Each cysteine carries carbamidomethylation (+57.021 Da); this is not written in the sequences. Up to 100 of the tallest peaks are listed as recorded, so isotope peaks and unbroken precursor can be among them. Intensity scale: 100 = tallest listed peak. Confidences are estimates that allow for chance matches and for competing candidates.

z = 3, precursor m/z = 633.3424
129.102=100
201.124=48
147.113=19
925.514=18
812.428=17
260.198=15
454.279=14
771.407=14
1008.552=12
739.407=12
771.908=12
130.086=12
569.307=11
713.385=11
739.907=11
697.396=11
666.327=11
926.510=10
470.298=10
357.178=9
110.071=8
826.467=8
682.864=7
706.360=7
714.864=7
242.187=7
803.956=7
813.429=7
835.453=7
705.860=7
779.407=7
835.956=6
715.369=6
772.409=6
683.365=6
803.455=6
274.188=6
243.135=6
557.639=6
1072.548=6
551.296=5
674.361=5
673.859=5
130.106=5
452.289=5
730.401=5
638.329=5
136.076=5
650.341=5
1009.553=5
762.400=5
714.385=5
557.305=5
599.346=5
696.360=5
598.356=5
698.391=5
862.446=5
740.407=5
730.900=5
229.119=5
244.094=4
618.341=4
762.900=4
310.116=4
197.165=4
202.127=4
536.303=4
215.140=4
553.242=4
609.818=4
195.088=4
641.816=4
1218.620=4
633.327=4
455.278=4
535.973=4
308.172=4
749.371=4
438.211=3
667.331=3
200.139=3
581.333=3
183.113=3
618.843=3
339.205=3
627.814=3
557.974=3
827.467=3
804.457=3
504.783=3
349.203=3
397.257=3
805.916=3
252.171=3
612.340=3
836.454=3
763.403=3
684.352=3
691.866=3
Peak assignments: {"147.113": "y1", "260.198": "y2", "397.257": "y3", "454.279": "y4", "569.307": "y5", "697.396": "y6", "349.203": "y6²⁺", "812.428": "y7", "925.514": "y8", "1072.548": "y9", "650.341": "y11²⁺", "714.864": "y12²⁺", "771.407": "y13²⁺", "835.453": "y14²⁺", "557.305": "y14³⁺", "229.119": "b2", "470.298": "b4", "599.346": "b5", "713.385": "b6", "826.467": "b7", "129.102": "y1-H2O", "130.086": "y1-NH3", "242.187": "y2-H2O", "551.296": "y5-H2O", "1008.552": "y9-CH4SO", "618.341": "y11-CH4SO²⁺", "682.864": "y12-CH4SO²⁺", "705.860": "y12-H2O²⁺", "739.407": "y13-CH4SO²⁺", "762.400": "y13-H2O²⁺", "803.455": "y14-CH4SO²⁺", "339.205": "b3-H2O", "452.289": "b4-H2O", "581.333": "b5-H2O", "696.360": "b6-NH3", "201.124": "a2", "195.088": "GH internal", "215.140": "LE-CO internal", "243.135": "LE internal", "244.094": "EN internal", "308.172": "GHI internal", "310.116": "DGH internal", "357.178": "LEN internal", "438.211": "KDGH internal", "110.071": "Imm-H", "130.106": "y1-H2O+i", "202.127": "a2+i", "455.278": "y4+i", "557.639": "y14³⁺+i", "557.974": "y14³⁺+2i", "618.843": "y11-CH4SO²⁺+i", "683.365": "y12-CH4SO²⁺+i", "706.360": "y12-H2O²⁺+i", "714.385": "b6+i", "715.369": "y12²⁺+i", "739.907": "y13-CH4SO²⁺+i", "740.407": "y13-CH4SO²⁺+2i", "762.900": "y13-H2O²⁺+i", "763.403": "y13-H2O²⁺+2i", "771.908": "y13²⁺+i", "772.409": "y13²⁺+2i", "803.956": "y14-CH4SO²⁺+i", "804.457": "y14-CH4SO²⁺+2i", "813.429": "y7+i", "827.467": "b7+i", "835.956": "y14²⁺+i", "836.454": "y14²⁺+2i", "926.510": "y8+i", "1009.553": "y9-CH4SO+i"}
Rank 1: DIKLENLM(ox)LDKDGHIK (tentative) or DLKLENLM(ox)LDKDGHIK (tentative)

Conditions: Sample from Homo sapiens. Experimental condition: strain: HEK293T; material: cells; genotype: HA-AKT1 overexpression; time: 48 h post transfection; extract: HA immunoprecipitation, AKT1 gel band. Digestion: trypsin. The fragmentation method was HCD, and the measurements were made on Orbitrap Fusion Lumos.